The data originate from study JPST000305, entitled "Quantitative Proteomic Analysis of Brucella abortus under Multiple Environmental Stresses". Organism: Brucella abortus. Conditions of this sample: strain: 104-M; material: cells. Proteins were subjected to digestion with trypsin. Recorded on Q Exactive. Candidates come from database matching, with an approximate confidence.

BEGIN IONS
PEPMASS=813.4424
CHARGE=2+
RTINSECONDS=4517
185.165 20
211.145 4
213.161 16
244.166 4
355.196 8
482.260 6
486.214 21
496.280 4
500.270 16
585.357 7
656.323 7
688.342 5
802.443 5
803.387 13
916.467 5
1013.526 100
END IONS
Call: LVETGIPLFGIC[+57.0215]LGH - very high, 99%
Modified residues: carbamidomethylation on C12 | Molecular formula: C75H120N18O20S | Monoisotopic mass: 1624.8647 Da | Share of listed intensity explained: 86% | Bonds covered: 7 of 14 | Organism: Brucella abortus | Measured neutral mass: 1624.870 Da | Peptide ends: one end was not made by the enzyme | Order taken from the database: L1-V2, E3-G5, G10-I11, C12-H15
Peak labels:
ion	m/z
a(2)	185.165
IP internal	211.145
b(2)	213.161
b(5)-H2O	482.260
y(4)	486.214
b(5)	500.270
y(6)	656.323
y(7)	803.387
y(8)	916.467
y(9)	1013.526